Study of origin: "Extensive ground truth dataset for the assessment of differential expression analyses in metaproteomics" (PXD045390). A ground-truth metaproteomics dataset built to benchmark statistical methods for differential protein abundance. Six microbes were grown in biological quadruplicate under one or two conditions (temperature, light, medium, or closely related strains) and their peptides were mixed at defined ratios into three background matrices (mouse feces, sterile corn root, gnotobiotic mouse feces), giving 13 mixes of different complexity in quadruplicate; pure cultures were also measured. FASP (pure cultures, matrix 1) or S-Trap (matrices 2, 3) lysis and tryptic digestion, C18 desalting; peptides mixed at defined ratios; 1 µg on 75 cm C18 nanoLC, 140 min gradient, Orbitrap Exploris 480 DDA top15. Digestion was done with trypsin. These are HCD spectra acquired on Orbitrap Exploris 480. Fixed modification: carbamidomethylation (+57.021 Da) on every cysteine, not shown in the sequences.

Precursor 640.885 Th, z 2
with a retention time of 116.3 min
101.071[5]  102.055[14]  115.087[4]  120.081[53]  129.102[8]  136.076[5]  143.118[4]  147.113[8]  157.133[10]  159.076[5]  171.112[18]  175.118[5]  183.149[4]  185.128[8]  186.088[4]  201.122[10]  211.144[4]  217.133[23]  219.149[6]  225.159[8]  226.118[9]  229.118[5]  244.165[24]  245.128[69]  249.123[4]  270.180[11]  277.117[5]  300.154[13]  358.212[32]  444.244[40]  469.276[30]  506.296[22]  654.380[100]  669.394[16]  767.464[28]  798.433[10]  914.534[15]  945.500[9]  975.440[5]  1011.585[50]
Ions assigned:
m/z 147.113: y1 +K
m/z 444.244: y4 +PAE
m/z 654.380: y6 +PI
m/z 767.464: y7 +I
m/z 914.534: y8 +F
m/z 1011.585: y9 +P
m/z 506.296: y9++
m/z 171.112: b2 +IG
m/z 270.180: b3 +V
m/z 129.102: y1-H2O
m/z 143.118: a2
m/z 183.149: int. IP-CO
m/z 211.144: int. IP
m/z 217.133: int. PF-CO
m/z 245.128: int. PF
m/z 358.212: int. PFI
m/z 102.055: E immonium
m/z 120.081: F immonium
Peptide candidates:
  IGVPFIPIPAEK, probability 0.99
Theoretical neutral mass: 1279.7540 Da
Matched intensity: 72%
Observed mass: 1279.755 Da
Order taken from the database: I1-G2, P7-I8, P9-E11
Probable second peptide in the scan: LADLFDNGEFESLPQPK/3 at m/z 640.65, with b2 185.128, y2 244.165, b3 300.154, y4 469.276, y6 669.394, y7 798.433, y8 945.500, b9 975.440